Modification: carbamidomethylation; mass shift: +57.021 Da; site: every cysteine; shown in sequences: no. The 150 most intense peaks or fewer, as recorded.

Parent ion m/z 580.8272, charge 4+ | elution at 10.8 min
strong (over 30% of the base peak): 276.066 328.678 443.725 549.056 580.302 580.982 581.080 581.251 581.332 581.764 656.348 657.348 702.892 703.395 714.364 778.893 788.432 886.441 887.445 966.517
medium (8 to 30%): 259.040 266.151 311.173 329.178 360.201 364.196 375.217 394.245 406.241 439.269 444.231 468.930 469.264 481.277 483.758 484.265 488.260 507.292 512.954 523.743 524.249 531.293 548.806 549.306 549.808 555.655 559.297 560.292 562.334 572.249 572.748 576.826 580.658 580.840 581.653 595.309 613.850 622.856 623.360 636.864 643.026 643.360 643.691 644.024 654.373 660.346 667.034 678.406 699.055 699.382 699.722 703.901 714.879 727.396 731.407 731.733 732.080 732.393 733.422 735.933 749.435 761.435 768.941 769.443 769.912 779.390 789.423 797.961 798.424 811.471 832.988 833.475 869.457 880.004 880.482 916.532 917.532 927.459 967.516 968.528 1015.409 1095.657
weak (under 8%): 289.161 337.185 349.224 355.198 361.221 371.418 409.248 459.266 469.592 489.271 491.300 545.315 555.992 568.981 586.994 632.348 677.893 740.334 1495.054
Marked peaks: 289.161 -> y3; 360.201 -> y4; 488.260 -> y5; 559.297 -> y6; 656.348 -> y7; 328.678 -> y7++; 727.396 -> y8; 364.196 -> y8++; 798.424 -> y9; 869.457 -> y10; 966.517 -> y11; 483.758 -> y11++; 654.373 -> y15++; 702.892 -> y16++; 468.930 -> y16+++; 586.994 -> y19+++; 643.026 -> y21+++; 699.055 -> y23+++; 731.407 -> y24+++; 548.806 -> y24++++; 394.245 -> b4; 491.300 -> b5; 562.334 -> b6; 788.432 -> b8; 916.532 -> b9; 507.292 -> b10++; 613.850 -> b13++; 677.893 -> b14++; 832.988 -> b18++; 555.655 -> b18+++; 545.315 -> b6-NH3; 266.151 -> PPA internal; 311.173 -> PAAA internal; 337.185 -> PAPA internal; 355.198 -> PEK internal; 439.269 -> PAAAK internal; 531.293 -> PPAPAP internal; 329.178 -> y7++ isotope; 469.264 -> y16+++ isotope; 549.056 -> y24++++ isotope; 549.306 -> y24++++ 2nd isotope; 555.992 -> b18+++ isotope; 643.360 -> y21+++ isotope; 643.691 -> y21+++ 2nd isotope; 644.024 -> y21+++ 3rd isotope; 657.348 -> y7 isotope; 703.395 -> y16++ isotope; 703.901 -> y16++ 2nd isotope; 917.532 -> b9 isotope; 967.516 -> y11 isotope; 968.528 -> y11 2nd isotope
Proposed sequence: KPPAPAPEKPAAAKPAAAPAQAGGR [confident, 99%]
Formula: C103H170N32O29; Theoretical neutral mass: 2319.2811 Da; Precursor error: -0.6 ppm; Explained intensity: 40%; Backbone bonds with an ion: 18 of 24; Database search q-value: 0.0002; Source protein: Acetyltransferase component of pyruvate dehydrogenase complex (pdhC, Q1D8Y6); Protein positions: 215-239; Peptide ends: one end was not made by the enzyme; Order taken from the database: P3-A4, P7-E8, G23-R25

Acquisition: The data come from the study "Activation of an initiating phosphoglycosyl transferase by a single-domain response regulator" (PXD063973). The origin of the sample is Myxococcus xanthus DK 1622. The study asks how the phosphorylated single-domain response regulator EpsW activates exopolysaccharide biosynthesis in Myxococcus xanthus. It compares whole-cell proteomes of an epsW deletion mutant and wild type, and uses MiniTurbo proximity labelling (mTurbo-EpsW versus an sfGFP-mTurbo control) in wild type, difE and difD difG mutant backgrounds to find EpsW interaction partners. Sample details: strain: DK1622 background; material: cells. Peptides were generated by digestion with trypsin. Spectra were acquired by HCD fragmentation; the instrument was Orbitrap Exploris 480.